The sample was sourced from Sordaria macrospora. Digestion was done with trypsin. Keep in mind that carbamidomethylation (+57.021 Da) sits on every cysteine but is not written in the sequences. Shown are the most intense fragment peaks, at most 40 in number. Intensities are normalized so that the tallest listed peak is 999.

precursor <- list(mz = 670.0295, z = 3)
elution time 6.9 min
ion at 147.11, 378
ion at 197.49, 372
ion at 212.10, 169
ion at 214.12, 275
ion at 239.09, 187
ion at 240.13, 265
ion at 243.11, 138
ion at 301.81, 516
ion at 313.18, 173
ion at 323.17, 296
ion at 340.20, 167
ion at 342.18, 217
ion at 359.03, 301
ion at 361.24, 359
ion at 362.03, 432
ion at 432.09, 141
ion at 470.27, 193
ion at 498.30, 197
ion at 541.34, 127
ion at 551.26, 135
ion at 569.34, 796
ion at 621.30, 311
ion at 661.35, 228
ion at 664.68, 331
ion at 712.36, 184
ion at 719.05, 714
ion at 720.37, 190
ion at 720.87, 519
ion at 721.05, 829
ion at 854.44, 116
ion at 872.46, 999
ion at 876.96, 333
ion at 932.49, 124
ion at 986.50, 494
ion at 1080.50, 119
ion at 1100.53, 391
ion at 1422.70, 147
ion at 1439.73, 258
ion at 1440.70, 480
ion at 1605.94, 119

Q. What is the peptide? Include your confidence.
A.
1) KQNVVPNKNNPNYHTLK, near certain, 99%

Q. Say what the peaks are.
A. y1 147.11, b2-NH3 240.13, int. NVV 313.18, int. QNV 342.18, y3 361.24, b4 470.27, y4 498.30, a5 541.34, b5 569.34, y5 661.35, y12^2 720.37, y7-H2O 854.44, y7 872.46, y8 986.50, y9 1100.53, y12-NH3 1422.70, y12 1439.73

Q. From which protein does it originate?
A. eIF-2-alpha kinase activator GCN1 (SMACR_07644, A0A8S8ZWV6), residues 819 to 835.

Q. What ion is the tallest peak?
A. Identity of m/z 872.46: y7 - the last 7 residues (PNYHTLK), charge 1+.